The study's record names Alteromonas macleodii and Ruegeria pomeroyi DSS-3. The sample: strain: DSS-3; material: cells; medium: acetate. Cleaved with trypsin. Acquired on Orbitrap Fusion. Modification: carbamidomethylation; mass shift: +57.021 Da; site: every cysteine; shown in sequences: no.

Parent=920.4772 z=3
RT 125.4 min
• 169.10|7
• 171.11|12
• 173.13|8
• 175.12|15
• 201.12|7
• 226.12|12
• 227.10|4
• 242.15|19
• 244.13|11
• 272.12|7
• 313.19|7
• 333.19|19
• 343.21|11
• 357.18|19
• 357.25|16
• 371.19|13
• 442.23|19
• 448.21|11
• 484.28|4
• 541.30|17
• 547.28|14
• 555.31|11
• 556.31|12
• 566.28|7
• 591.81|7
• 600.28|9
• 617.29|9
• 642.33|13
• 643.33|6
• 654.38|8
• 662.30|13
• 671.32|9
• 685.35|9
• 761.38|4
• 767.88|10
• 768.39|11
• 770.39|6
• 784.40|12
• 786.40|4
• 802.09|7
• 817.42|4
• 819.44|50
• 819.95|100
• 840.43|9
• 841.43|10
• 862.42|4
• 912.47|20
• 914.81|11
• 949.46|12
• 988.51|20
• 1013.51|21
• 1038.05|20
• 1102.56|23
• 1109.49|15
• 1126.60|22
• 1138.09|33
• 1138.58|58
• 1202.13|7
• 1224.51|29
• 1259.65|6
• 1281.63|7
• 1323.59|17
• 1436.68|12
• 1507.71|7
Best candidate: AGIDKAEVSETILGQVLTAAQGQNPAR plus a sodium ion in place of a proton (+21.982 Da), site not determined
Confidence: 90%
Source protein: Acetyl-CoA acetyltransferase (phbA, Q5LXA8)
Taxon: Ruegeria pomeroyi
What each peak is: {"175.12": "y1 +R", "343.21": "y3 +PA", "642.33": "y6 +GQN", "770.39": "y7 +Q", "841.43": "y8 +A", "912.47": "y9 +A", "1013.51": "y10 +T", "1126.60": "y11 +L", "988.51": "y19^2", "1038.05": "y20^2 +V", "1102.56": "y21^2 +E", "1138.09": "y22^2 +A", "1202.13": "y23^2 +K", "1259.65": "y24^2 +D", "242.15": "b3 +AGI", "357.18": "b4 +D", "556.31": "b6 +KA", "685.35": "b7 +E", "767.88": "b15^2", "817.42": "b16^2 +V", "914.81": "prec-NH3^3", "226.12": "int TAA-H2O", "244.13": "int TAA", "768.39": "b15^2 iso1", "1138.58": "y22^2 iso1"}